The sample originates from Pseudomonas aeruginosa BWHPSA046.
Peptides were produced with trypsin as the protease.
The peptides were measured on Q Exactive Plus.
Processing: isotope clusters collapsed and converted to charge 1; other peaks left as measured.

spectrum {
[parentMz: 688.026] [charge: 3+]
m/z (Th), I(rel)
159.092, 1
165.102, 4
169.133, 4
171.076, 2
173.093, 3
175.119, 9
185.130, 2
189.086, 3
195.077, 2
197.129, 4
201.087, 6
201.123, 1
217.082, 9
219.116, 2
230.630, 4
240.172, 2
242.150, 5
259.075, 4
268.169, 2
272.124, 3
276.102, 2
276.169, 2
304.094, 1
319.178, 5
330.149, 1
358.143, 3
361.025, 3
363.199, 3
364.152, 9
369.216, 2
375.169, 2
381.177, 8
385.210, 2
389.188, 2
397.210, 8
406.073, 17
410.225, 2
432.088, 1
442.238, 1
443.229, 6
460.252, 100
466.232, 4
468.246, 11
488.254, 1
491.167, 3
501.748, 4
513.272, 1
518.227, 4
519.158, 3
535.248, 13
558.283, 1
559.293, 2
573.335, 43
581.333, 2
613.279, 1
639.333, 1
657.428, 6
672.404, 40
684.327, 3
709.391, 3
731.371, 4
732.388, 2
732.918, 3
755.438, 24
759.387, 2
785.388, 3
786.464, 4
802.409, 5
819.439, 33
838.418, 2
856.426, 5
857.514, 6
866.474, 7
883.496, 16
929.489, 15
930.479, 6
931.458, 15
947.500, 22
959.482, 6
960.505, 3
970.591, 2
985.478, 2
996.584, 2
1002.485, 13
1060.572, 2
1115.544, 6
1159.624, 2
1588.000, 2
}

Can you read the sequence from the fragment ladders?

Since the precursor at m/z 688.026 has charge 3+, its neutral mass is 2061.056 Da.

y series | from C-terminus | start H2O + H+ (19.018):
y1 175.119: +156.101 = R
y2 276.169: +101.050 = T
y3 363.199: +87.030 = S
y4 460.252: +97.053 = P
y5 573.335: +113.083 = L/I
y6 672.404: +99.069 = V
y7 819.439: +147.035 = M(+15.99)
y8 947.500: +128.061 = Q
y9 1060.572: +113.072 = L/I
Gap between the last y ion and the whole peptide (MH+): 1001.49 = a gap (residues unknown)

b fragments, read from the N-terminus, starting with one proton (1.007):
b2 217.082: +216.075 = a gap (could be D + T, or E + S, in either order)
b3 364.152: +147.070 = F
b4 535.248: +171.096 = K(+43.01)
b6 731.371: +196.123 = a gap (could be P + V, in either order)
b7 802.409: +71.038 = A
b8 931.458: +129.049 = E
b9 1002.485: +71.027 = A

Partial sequence: <216.075>FK[+43.0058]<196.123>AEALQM[+15.9949]VLPSTR. Mass does not tell L from I, so L stands for either.

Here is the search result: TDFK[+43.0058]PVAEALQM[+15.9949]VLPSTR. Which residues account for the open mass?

Gap 216.075 -> TD (216.075)
Gap 196.123 -> PV (196.121)
Calculated mass 2061.056 Da; observed 2061.056 Da.

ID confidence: 90%
Fragment annotation:
int PV-CO 169.133
int AE-CO 173.093
y1 175.119
int AL 185.130
a2 189.086
int PV 197.129
int AE 201.087
b2 217.082
y4++ 230.630
int LQ 242.150
int AEA 272.124
int QM[+15.9949] 276.102
y2 276.169
int FK[+43.0058] 319.178
y3 363.199
b3 364.152
int QM[+15.9949]V 375.169
int AEAL 385.210
int LQM[+15.9949] 389.188
int PVAE 397.210
y7++ 410.225
y4-H2O 442.238
y4-NH3 443.229
y4 460.252
b8++ 466.232
int PVAEA 468.246
int LQM[+15.9949]V 488.254
b9++ 501.748
b4-NH3 518.227
b4 535.248
b10++ 558.283
y5 573.335
int PVAEAL 581.333
y6 672.404
b6 731.371
y7-CH4SO 755.438
b7-NH3 785.388
b7 802.409
y7 819.439
y8-CH4SO 883.496
y8-H2O 929.489
y8-NH3 930.479
b8 931.458
y8 947.500
y9-CH4SO 996.584
b9 1002.485
y9 1060.572